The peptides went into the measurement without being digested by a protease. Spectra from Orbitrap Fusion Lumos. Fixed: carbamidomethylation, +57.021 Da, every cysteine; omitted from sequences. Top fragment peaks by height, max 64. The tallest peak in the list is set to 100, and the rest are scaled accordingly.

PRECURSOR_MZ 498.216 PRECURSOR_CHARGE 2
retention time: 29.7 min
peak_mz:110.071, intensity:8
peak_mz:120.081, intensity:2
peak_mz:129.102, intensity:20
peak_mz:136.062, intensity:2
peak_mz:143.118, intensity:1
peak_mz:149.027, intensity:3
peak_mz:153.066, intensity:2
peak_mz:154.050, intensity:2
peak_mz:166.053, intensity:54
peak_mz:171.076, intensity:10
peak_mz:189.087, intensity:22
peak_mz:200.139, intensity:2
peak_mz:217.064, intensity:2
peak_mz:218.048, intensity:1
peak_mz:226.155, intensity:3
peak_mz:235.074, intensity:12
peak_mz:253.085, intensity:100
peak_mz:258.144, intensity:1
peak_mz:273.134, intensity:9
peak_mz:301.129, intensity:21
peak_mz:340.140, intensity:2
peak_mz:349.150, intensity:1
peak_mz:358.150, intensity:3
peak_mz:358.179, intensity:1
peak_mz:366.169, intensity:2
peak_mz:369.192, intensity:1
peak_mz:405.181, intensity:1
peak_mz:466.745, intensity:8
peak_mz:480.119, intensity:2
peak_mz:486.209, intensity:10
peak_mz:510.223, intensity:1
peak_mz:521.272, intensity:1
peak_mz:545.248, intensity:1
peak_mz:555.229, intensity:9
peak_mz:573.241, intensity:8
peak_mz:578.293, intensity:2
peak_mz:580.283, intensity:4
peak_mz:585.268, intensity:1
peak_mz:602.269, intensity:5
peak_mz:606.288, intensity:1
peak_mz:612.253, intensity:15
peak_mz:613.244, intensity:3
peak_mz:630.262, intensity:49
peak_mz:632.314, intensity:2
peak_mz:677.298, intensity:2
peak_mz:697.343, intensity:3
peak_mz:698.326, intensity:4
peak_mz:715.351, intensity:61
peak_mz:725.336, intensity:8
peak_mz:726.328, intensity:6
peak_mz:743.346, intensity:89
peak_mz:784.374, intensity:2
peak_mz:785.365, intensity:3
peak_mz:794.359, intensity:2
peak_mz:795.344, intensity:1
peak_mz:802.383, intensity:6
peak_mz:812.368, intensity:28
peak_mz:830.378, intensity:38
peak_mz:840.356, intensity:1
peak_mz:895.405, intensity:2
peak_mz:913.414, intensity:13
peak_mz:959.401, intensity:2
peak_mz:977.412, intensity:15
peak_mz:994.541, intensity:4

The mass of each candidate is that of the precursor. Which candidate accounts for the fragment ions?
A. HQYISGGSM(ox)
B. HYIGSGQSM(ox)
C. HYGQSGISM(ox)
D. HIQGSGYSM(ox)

Candidate C: HYGQSGISM(ox). Matches among the b and y ions: 4 for A, 5 for B, 11 for C and 5 for D.

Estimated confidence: 0.99
Peak identities:
253.085 → y(2)
743.346 → b(7)
715.351 → a(7)
166.053 → y(1)
630.262 → b(6)
830.378 → b(8)
812.368 → b(8)-H2O
189.087 → y(2)-CH4SO
301.129 → b(2)
612.253 → b(6)-H2O
235.074 → y(2)-H2O
486.209 → b(4)
555.229 → b(5)-H2O
273.134 → a(2)
573.241 → b(5)
725.336 → b(7)-H2O
110.071 → H immonium
802.383 → a(8)
602.269 → a(6)
358.150 → b(3)
340.140 → b(3)-H2O
366.169 → y(3)
677.298 → y(7)-H2O
545.248 → a(5)
405.181 → y(4)-H2O
349.150 → int. YGQ
510.223 → y(5)
840.356 → y(8)-H2O
258.144 → int. SGI